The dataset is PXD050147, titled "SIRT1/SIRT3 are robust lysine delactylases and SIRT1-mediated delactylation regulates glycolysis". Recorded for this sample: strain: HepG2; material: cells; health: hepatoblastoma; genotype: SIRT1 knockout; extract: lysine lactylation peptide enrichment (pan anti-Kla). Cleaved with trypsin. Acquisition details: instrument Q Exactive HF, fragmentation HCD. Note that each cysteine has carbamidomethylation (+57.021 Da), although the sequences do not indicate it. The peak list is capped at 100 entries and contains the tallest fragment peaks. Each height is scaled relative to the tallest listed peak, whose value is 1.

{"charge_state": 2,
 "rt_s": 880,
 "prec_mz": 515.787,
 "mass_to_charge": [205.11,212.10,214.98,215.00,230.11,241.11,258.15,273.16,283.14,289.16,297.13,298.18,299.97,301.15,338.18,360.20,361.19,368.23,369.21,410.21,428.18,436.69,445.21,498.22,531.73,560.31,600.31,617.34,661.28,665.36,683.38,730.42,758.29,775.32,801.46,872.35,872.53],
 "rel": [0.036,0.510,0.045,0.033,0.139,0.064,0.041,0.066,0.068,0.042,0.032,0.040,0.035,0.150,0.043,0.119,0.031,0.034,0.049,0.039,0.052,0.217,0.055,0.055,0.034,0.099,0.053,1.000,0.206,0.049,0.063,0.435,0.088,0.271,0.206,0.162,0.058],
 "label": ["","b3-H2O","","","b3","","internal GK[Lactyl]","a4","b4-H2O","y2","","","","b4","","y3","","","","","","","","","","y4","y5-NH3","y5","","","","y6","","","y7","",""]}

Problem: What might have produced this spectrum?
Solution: GTAALGK[Lactyl]ANR
Match confidence: 90%

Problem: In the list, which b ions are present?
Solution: b3 and b4.

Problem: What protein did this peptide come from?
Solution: DNA polymerase delta subunit 3 (POLD3, Q15054), residues 446 to 455.